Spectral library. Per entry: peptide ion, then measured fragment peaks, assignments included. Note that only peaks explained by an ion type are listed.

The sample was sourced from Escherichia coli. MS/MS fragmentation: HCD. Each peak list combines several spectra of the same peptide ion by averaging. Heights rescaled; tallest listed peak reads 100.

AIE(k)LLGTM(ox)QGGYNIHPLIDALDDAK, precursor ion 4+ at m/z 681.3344
1) 110.071/100.0% = imm H
2) 129.102/36.1% = y1-H2O
3) 130.086/26.9% = y1-NH3
4) 136.076/16.8% = imm Y
5) 147.113/37.5% = y1
6) 157.133/41.0% = a2
7) 185.128/23.9% = b2
8) 201.123/6.9% = y2-NH3
9) 218.150/39.2% = y2
10) 333.175/11.7% = y3
11) 344.146/7.4% = int LDD
12) 439.252/13.5% = int PLID
13) 448.203/9.4% = y4
14) 561.290/6.8% = y5
15) 632.319/16.8% = y6
16) 747.358/19.7% = y7
17) 860.436/20.7% = y8
18) 884.429/9.7% = y24³⁺
19) 973.524/8.3% = y9
20) 1070.577/12.0% = y10
21) 1129.568/14.5% = y21²⁺
Est. probability: 98%

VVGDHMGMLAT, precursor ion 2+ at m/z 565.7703
1) 86.097/100.0% = imm L/I
2) 102.055/16.4% = y1-H2O
3) 104.053/7.4% = imm M
4) 110.072/45.5% = imm H
5) 120.066/54.0% = y1
6) 171.149/37.2% = a2
7) 173.092/26.8% = y2-H2O
8) 191.103/19.1% = y2
9) 199.144/11.0% = b2
10) 320.153/7.5% = b6²⁺
11) 696.312/7.0% = b7
12) 827.353/24.7% = b8
13) 940.438/14.1% = b9
Est. probability: 99%